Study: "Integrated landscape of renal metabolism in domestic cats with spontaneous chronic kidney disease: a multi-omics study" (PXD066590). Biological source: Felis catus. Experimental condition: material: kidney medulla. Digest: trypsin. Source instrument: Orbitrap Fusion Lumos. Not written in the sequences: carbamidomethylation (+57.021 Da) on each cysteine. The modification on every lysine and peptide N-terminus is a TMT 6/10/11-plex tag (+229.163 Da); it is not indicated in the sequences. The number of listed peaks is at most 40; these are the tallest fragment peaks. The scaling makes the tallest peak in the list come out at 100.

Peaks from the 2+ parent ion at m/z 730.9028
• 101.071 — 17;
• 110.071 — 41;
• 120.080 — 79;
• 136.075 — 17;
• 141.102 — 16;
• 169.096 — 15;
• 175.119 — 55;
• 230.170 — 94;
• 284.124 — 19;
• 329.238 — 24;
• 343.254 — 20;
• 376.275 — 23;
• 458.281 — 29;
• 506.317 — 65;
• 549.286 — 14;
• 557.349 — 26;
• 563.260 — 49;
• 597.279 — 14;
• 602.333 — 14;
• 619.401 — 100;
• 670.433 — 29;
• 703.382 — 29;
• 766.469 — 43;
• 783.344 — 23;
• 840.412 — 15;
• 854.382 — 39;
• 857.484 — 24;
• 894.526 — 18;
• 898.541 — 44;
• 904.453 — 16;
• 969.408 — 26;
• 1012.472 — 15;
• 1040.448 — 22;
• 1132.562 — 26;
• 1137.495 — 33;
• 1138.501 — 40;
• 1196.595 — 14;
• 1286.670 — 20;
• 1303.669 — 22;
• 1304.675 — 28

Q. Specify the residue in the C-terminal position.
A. Arginine (R)

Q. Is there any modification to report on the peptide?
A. None to report.

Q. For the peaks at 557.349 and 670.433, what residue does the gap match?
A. The peaks are 113.084 apart, matching leucine or isoleucine (L/I) with residue mass 113.084.

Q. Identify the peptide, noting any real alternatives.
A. VEVILDCLDR
Match probability: 99%
Other candidates: n/a

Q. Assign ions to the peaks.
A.
175.119 y1
563.260 y4
904.453 y7
1132.562 y9
329.238 b1
458.281 b2
557.349 b3
670.433 b4
898.541 b6
230.170 cleaved tag

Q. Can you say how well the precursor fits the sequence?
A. That is an error of +0.2 ppm, since the calculated m/z is 730.9027.

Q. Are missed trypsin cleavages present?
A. Missed sites: 0.